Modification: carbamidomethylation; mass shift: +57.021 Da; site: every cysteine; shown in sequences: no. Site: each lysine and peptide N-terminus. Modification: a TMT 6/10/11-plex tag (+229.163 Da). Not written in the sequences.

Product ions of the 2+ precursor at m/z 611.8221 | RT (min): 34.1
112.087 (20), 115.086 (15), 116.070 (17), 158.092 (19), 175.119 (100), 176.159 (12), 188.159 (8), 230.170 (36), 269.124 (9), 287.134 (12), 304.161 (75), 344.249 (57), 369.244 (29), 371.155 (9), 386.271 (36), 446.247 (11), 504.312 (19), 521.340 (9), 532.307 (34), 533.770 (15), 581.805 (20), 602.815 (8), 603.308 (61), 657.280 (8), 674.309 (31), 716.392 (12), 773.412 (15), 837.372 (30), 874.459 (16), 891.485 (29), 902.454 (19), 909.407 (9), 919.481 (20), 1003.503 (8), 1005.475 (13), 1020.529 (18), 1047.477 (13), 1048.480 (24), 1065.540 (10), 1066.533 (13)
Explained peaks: [(112.09, "imm R-NH3"), (158.09, "y1-NH3"), (175.12, "y1"), (230.17, "cleaved tag"), (287.13, "y2-NH3"), (304.16, "y2"), (371.16, "internal-PSGE"), (386.27, "b1"), (521.34, "a2"), (532.31, "b2-NH3"), (602.82, "parent-H2O^2"), (603.31, "parent-NH3^2"), (657.28, "y6-NH3"), (674.31, "y6"), (716.39, "b4-NH3"), (773.41, "b5-NH3"), (837.37, "y7"), (891.49, "a6"), (902.45, "b6-NH3"), (919.48, "b6")]
Assignment: RYPSGEER
Confidence: very high, 99%
Could also be: none in contention
PTMs: only the fixed ones
Calculated monoisotopic mass: 1221.6305 Da
Error: -0.7 ppm
Share of listed intensity explained: 63%
Bond coverage: 4 of 7
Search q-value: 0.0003
Source protein: NADH dehydrogenase [ubiquinone] iron-sulfur protein 8, mitochondrial (NDUFS8, O00217)
Position in protein: 103-110
Organism: Homo sapiens
Precursor neutral mass: 1221.630 Da
Order taken from the database: P3-E6

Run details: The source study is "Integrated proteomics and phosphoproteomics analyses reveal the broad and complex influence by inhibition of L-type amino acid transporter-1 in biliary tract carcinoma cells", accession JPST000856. Sample organism: Homo sapiens. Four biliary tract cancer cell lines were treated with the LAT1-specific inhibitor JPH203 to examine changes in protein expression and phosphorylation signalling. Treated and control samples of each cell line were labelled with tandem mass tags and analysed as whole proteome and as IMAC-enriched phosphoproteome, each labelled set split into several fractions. Recorded for this sample: strain: KKU-213; material: biliary tract cancer cells; extract: whole proteome. Proteolytic enzyme: trypsin. Instrument: Q Exactive.